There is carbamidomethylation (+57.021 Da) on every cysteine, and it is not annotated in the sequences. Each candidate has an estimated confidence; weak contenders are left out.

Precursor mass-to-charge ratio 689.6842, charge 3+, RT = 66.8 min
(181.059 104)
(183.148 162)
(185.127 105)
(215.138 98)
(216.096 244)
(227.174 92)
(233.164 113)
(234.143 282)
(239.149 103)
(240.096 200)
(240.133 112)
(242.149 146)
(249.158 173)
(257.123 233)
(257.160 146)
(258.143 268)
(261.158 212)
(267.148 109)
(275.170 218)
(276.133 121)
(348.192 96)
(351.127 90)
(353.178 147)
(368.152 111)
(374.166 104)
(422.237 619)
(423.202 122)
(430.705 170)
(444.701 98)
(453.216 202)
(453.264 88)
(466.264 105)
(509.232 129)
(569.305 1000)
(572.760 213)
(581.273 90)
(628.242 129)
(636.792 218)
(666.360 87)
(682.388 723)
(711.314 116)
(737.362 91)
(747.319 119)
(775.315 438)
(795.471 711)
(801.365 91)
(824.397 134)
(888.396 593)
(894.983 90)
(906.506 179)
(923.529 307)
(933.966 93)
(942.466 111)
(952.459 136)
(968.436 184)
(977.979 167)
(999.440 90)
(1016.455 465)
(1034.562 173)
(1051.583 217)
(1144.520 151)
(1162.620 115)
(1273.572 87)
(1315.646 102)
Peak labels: 275.170 y_2; 422.237 y_3; 569.305 y_4; 682.388 y_5; 795.471 y_6; 923.529 y_7; 1051.583 y_8; 216.096 b_2; 628.242 b_5; 775.315 b_6; 888.396 b_7; 444.701 b_7^2+; 1016.455 b_8; 1144.520 b_9; 572.760 b_9^2+; 636.792 b_10^2+; 257.160 y_2-H2O; 258.143 y_2-NH3; 906.506 y_7-NH3; 1034.562 y_8-NH3; 1162.620 y_9-NH3; 711.314 b_6-CH4SO; 824.397 b_7-CH4SO; 952.459 b_15-NH3^2+; 747.319 a_6; 227.174 internal-II; 233.164 internal-FL-CO; 242.149 internal-LQ; 257.123 internal-QQ; 261.158 internal-FL; 276.133 internal-FQ; 423.202 internal-FFQ
Sequence: SQM[+15.9949]QHFLQQQIIFFQK
Probability correct: 0.99
Runners-up: none
Modified residues: oxidation on M3 | Theoretical neutral mass: 2066.0408 Da | Bonds covered: 11 of 15 | Protein match: Sorting nexin-18 (Snx18, Q91ZR2) | Residues: 584-599 | Taxon: Mus musculus | Residues whose order the peaks leave open: S1-Q2, M3-H5, Q15-K16

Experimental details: Material from Mus musculus was analysed. GST-Rac1-G15A pull-down on glutathione beads from fMLP-treated neutrophils; short SDS-PAGE, in-gel trypsin digestion, high-pH reversed-phase fractionation into four fractions (Oasis HLB tips); nanoLC-MS/MS on Orbitrap with FAIMS-Pro. Cleaved with trypsin. Instrument: Orbitrap Fusion Lumos; fragmentation: HCD.